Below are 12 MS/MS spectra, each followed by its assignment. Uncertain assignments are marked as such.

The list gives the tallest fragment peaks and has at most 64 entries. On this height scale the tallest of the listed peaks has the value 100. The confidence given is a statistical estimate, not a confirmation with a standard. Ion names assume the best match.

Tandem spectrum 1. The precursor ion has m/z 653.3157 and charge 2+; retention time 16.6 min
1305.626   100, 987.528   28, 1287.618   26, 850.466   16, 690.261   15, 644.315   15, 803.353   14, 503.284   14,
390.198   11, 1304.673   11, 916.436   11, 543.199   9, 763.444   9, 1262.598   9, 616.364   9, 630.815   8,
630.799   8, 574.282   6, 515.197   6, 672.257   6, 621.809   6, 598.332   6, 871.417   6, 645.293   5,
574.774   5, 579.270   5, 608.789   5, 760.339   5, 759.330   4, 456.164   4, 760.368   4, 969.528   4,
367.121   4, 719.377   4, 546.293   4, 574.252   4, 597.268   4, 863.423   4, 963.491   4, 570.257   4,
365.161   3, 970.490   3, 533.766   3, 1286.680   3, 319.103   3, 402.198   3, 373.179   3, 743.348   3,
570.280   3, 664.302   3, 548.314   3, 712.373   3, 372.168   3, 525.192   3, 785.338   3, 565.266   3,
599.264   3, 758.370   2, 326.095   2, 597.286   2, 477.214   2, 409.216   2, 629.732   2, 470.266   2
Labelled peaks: y3+ at 390.20 | y4+ at 503.28 | y5+ at 616.36 | y6+ at 763.44 | y7+ at 850.47 | y8+ at 987.53 | y9++ at 574.28 | b2+ at 319.10 | b3+ at 456.16 | b4+ at 543.20 | b5+ at 690.26 | b6+ at 803.35 | b7+ at 916.44 | y8-H2O+ at 969.53 | y8-NH3+ at 970.49 | b4-H2O+ at 525.19 | b5-H2O+ at 672.26 | b6-H2O+ at 785.34 | precursor-H2O++ at 644.32 | precursor+ at 1305.63 | int(HSF) at 372.17
Peptide: (cam)-TC(cam)HSFIINEK
Confidence in the match: 90%
Modified residues: carbamidomethylation on the N-terminus and carbamidomethylation on C2
Monoisotopic mass: 1304.6183 Da
Error: -1.1 ppm

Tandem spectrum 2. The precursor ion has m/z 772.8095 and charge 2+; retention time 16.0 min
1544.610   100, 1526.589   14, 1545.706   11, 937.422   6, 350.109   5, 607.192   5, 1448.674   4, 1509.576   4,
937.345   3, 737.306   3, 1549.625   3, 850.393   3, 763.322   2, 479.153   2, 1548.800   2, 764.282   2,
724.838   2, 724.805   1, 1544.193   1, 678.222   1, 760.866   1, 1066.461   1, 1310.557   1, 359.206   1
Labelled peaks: y5+ at 737.31 | y6+ at 850.39 | y7+ at 937.42 | y8+ at 1066.46 | b3+ at 350.11 | b4+ at 479.15 | b8+ at 937.35 | precursor+ at 1544.61
Peptide: D(-h2o)HDEESLEC(cam)LC(cam)R
Confidence in the match: 20%
Other candidates: DHD(-h2o)EESLEC(cam)LC(cam)R (20%); something unlisted (60%)
These differ only in where the modification sits.

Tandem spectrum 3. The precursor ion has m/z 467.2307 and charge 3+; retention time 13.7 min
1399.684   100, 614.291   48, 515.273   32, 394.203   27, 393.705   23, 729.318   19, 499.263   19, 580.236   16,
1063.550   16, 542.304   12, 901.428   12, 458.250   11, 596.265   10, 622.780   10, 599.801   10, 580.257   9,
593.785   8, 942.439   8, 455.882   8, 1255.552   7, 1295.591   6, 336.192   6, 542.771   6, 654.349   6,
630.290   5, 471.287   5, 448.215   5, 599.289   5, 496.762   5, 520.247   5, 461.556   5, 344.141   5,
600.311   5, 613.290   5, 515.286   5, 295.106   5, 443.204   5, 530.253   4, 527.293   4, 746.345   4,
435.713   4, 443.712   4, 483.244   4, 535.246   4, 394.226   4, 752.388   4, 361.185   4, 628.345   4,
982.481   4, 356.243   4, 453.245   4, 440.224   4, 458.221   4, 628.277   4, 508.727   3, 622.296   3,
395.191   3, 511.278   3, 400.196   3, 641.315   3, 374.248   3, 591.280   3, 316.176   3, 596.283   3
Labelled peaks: y3+ at 458.25 | y4+ at 515.27 | y5++ at 336.19 | y6++ at 393.71 | y7+ at 901.43 | y8++ at 508.73 | y10++ at 593.79 | b4+ at 499.26 | b5+ at 614.29 | b6+ at 729.32 | b8+ at 942.44 | b9++ at 520.25 | b10++ at 613.29 | y5-NH3+ at 654.35 | b5-H2O+ at 596.28 | a3+ at 356.24 | precursor-NH3+++ at 461.56 | precursor+ at 1399.68
Peptide: (cam)-RGLDDDRGPWR
Confidence in the match: 55%
Other candidates: RGLD(cam)DDRGPWR (10%); something unlisted (35%)
These differ only in where the modification sits.

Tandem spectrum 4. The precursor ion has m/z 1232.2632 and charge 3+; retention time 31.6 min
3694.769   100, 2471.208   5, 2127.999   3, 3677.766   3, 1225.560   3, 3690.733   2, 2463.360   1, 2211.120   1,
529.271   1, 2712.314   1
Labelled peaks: y4+ at 529.27 | y11+ at 1225.56 | y20+ at 2128.00 | b20+ at 2211.12 | precursor+ at 3694.77
Peptide: TPELLTSSRPEQLDPSPFSQTSAPGSPN(deam)GWPQER
Confidence in the match: 45%
Other candidates: something unlisted (55%)

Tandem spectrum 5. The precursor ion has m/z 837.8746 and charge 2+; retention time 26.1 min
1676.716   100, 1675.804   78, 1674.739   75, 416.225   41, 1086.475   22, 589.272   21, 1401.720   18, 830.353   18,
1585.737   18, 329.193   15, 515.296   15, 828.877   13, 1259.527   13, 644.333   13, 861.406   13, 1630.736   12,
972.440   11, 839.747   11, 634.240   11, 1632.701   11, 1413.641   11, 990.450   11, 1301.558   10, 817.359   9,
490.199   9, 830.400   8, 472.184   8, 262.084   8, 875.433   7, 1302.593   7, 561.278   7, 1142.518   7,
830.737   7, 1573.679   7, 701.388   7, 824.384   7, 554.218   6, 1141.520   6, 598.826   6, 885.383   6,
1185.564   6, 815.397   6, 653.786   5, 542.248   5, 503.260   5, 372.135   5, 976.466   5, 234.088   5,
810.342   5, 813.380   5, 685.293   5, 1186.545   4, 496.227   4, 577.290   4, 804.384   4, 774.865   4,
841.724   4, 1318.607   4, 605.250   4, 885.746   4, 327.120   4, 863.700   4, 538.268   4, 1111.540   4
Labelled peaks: y3+ at 329.19 | y4+ at 416.23 | y5+ at 515.30 | y7+ at 861.41 | y8+ at 972.44 | y9+ at 1086.48 | y10+ at 1185.56 | y12+ at 1413.64 | y13+ at 1573.68 | b2+ at 262.08 | b4+ at 490.20 | b5+ at 589.27 | b10+ at 1259.53 | b4-H2O+ at 472.18 | b6-H2O+ at 685.29 | a2+ at 234.09 | precursor-H2O++ at 828.88 | precursor+ at 1674.74
Peptide: TC(cam)IDVNE(-h2o)C(cam)WVSPGR
Confidence in the match: 70%
Other candidates: something unlisted (30%)

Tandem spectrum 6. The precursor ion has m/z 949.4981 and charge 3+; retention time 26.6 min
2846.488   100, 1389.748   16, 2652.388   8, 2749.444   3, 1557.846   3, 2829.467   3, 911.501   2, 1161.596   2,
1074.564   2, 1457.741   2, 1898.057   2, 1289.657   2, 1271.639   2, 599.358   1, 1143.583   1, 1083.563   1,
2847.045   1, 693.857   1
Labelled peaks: y13+ at 1389.75 | y15+ at 1557.85 | y25+ at 2652.39 | y26+ at 2749.44 | b6+ at 599.36 | b9+ at 911.50 | b10+ at 1074.56 | b11+ at 1161.60 | b12+ at 1289.66 | b14+ at 1457.74 | b11-H2O+ at 1143.58 | b12-H2O+ at 1271.64 | precursor+ at 2846.49
Peptide: PPPPPLPSQYSQPAPPLSSSSLHIHSK
Confidence in the match: 90%
Modified residues: none
Monoisotopic mass: 2845.4763 Da
Error: -1.3 ppm
Specificity: one end was not made by the enzyme

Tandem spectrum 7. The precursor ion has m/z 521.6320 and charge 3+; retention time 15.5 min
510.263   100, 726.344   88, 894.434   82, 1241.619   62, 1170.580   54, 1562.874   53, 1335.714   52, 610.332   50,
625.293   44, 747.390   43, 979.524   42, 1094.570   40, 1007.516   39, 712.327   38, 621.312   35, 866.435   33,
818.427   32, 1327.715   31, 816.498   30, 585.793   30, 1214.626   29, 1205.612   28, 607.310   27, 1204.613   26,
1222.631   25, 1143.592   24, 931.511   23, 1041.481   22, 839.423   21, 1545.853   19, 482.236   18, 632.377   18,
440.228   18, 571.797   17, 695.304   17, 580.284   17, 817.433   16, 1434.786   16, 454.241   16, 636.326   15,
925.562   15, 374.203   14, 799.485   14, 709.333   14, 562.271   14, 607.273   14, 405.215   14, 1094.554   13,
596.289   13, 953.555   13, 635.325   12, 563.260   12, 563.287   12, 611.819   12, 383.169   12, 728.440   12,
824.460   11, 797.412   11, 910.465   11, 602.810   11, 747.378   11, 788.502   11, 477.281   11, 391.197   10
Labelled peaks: y4+ at 440.23 | y6+ at 610.33 | y7+ at 747.39 | y7++ at 374.20 | y8+ at 818.43 | y9+ at 931.51 | y10+ at 1094.57 | y11+ at 1222.63 | y11++ at 611.82 | y12+ at 1335.71 | y13+ at 1434.79 | b5+ at 632.38 | b7+ at 816.50 | b8+ at 953.56 | b8++ at 477.28 | y11-H2O+ at 1204.61 | y11-NH3+ at 1205.61 | y11-H2O++ at 602.81 | b6-NH3+ at 728.44 | a7+ at 788.50 | a8+ at 925.56 | precursor+ at 1562.87 | int(IQY) at 405.22
Peptide: KVIQYLAHVASS(-h2o)HK
Confidence in the match: 45%
Other candidates: KVIQYLAHVAS(-h2o)SHK (45%)
These differ only in where the modification sits.

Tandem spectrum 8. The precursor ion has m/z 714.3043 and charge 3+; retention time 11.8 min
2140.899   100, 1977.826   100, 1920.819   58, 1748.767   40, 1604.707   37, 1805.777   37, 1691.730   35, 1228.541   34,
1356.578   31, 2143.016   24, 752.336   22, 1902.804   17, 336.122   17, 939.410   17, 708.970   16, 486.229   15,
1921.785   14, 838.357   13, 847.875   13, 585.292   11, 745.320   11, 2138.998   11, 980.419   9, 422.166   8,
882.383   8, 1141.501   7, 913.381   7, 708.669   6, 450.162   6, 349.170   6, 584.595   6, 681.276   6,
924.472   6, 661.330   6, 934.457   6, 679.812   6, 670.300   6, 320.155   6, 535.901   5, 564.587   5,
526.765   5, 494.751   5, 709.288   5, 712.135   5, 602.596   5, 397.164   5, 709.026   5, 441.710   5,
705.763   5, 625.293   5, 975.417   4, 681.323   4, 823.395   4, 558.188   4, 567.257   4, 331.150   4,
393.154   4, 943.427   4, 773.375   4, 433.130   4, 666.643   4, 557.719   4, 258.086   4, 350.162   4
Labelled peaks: -
Peptide: not identified

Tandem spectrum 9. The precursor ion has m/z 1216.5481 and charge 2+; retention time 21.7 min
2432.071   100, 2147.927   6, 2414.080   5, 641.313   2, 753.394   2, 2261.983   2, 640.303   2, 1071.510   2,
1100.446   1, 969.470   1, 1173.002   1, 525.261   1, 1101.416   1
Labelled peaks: y9+ at 1100.45 | y19+ at 2147.93 | y20+ at 2261.98 | b7+ at 640.30 | b8+ at 753.39 | b10+ at 969.47 | precursor+ at 2432.07
Peptide: VANPSGNLTDTYVQD(cam)C(cam)GDGTYK
Confidence in the match: 15%
Other candidates: VANPSGNLTDTYVQDC(cam)GDGTYK(cam) (10%); VANPSGNLTDTYVQDC(cam)GD(cam)GTYK (10%); something unlisted (65%)
These differ only in where the modification sits.

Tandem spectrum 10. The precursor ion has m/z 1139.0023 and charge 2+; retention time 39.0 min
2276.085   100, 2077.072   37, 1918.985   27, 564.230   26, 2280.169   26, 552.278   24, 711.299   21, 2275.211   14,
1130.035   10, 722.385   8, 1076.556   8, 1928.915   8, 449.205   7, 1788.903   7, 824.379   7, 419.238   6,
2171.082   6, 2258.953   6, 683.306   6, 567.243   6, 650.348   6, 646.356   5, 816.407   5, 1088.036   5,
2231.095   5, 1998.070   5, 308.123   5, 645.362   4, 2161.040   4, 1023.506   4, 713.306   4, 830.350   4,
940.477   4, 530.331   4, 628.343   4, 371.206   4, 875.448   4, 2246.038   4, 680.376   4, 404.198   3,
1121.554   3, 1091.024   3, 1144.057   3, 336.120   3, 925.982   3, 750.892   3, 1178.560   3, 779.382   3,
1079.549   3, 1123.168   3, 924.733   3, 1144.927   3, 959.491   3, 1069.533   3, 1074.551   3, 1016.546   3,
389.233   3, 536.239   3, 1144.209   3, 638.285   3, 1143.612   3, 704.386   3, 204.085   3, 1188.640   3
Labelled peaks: y4+ at 552.28 | y6+ at 722.39 | b2+ at 336.12 | b3+ at 449.21 | b4+ at 564.23 | b5+ at 711.30 | b6+ at 824.38 | y3-H2O+ at 371.21 | a2+ at 308.12 | a4+ at 536.24 | a5+ at 683.31
Peptide: (cam)-DYLDFLDDEEDQGIYQNK
Confidence in the match: 40%
Other candidates: something unlisted (60%)

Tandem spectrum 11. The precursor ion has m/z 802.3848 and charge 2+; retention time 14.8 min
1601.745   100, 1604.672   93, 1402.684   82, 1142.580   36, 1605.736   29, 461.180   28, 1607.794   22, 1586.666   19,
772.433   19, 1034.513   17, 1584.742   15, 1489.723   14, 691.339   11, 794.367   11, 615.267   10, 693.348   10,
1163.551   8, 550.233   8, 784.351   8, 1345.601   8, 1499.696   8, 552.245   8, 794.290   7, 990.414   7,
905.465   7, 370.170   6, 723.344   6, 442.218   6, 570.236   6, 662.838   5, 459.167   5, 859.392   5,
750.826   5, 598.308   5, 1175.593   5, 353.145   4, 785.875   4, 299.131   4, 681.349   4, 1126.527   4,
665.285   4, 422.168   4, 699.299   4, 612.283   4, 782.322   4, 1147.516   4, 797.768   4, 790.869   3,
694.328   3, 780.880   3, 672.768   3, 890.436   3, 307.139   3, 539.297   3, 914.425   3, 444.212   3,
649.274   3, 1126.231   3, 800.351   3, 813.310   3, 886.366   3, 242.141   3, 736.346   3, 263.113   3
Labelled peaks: y5+ at 691.34 | y7+ at 905.47 | y8+ at 1034.51 | y9+ at 1163.55 | y12+ at 1402.68 | y13+ at 1489.72 | b3+ at 299.13 | b4+ at 370.17 | b7+ at 699.30 | b8+ at 800.35 | y3-NH3+ at 444.21 | y13-H2O++ at 736.35 | b4-NH3+ at 353.15 | b6-H2O+ at 552.25 | b8-H2O+ at 782.32
Peptide: NSPAAEETLETR(cit)ER
Confidence in the match: 80%
Other candidates: NSPAAEETLETRER(cit) (5%); something unlisted (15%)
These differ only in where the modification sits.

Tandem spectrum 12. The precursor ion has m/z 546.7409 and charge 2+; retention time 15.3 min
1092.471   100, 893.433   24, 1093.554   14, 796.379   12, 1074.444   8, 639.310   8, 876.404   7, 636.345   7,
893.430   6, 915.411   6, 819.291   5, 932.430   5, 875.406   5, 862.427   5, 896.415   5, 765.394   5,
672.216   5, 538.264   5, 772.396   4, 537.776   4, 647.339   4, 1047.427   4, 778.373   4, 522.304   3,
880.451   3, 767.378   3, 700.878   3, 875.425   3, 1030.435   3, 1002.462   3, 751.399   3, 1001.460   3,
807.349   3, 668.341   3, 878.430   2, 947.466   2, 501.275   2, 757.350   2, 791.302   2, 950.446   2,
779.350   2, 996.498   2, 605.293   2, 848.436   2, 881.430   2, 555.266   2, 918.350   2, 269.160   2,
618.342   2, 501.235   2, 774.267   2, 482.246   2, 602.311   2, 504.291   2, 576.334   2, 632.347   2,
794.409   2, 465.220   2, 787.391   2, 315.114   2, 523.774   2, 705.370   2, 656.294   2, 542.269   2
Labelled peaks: -
Peptide: unknown

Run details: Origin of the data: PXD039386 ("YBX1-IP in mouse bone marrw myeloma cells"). The specimen is from Mus musculus. Proteins interacting with YBX1 were immunoprecipitated from total lysate of mouse bone marrow myeloma cells using a YBX1 antibody and identified by mass spectrometry. Conditions of this sample: material: bone marrow myeloma cells; treatment: immunoprecipitation with anti-YBX1 antibody; extract: YBX1 immunoprecipitate, in-gel trypsin digest. Proteolysis was carried out with trypsin. Fragmentation: CID; instrument: Q Exactive HF.